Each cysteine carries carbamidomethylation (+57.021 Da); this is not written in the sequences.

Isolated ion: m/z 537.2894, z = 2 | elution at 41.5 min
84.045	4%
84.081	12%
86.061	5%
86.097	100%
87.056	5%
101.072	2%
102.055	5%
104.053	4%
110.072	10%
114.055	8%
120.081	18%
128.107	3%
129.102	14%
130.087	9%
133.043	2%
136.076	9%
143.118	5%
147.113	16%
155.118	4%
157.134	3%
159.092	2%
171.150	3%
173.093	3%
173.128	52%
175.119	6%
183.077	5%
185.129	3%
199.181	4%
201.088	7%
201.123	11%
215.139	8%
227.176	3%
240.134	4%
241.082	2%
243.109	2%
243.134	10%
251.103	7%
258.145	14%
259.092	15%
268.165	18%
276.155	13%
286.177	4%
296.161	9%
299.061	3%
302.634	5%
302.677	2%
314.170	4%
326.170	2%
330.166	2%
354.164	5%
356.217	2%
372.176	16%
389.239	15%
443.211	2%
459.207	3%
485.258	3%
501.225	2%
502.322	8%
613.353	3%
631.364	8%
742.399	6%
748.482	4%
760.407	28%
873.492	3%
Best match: [Acetyl]-ASIEEILEK (99%)
Chemical formula: C47H80N10O18 | Monoisotopic mass: 1072.5652 Da | Error: -0.9 ppm | Bond coverage: 8 of 8 | Taxon: Echinococcus multilocularis | Precursor neutral mass: 1072.564 Da | Order not shown by the fragments: none
Peak identities: 147.113 (y1), 276.155 (y2), 389.239 (y3), 502.322 (y4), 631.364 (y5), 760.407 (y6), 873.492 (y7), 114.055 (b1), 201.088 (b2), 314.170 (b3), 443.211 (b4), 129.102 (y1-H2O), 130.087 (y1-NH3), 258.145 (y2-H2O), 613.353 (y5-H2O), 742.399 (y6-H2O), 183.077 (b2-H2O), 296.161 (b3-H2O), 86.061 (a1), 173.093 (a2), 286.177 (a3), 173.128 (int(SI-CO)), 199.181 (int(IL-CO)), 201.123 (int(SI)), 215.139 (int(IE-CO)), 227.176 (int(IL)), 241.082 (int(EE-H2O)), 243.134 (int(IE)), 259.092 (int(EE)), 330.166 (int(SIE)), 354.164 (int(IEE-H2O)), 356.217 (int(EIL)), 372.176 (int(IEE)), 459.207 (int(SIEE)), 485.258 (int(IEEI)), 84.045 (E-H2O immonium), 84.081 (K-NH3 immonium), 86.097 (L/I immonium), 102.055 (E immonium)

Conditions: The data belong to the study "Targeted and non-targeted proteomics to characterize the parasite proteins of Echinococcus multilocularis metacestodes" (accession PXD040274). The analysed material came from Echinococcus multilocularis. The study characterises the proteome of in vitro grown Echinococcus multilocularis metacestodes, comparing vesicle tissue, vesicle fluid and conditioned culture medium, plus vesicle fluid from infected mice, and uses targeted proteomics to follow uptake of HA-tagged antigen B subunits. Recorded for this sample: material: metacestode vesicle tissue; method: nanoLC C18, Q Exactive, data-dependent label-free. The digesting enzyme was trypsin. The fragmentation method was HCD.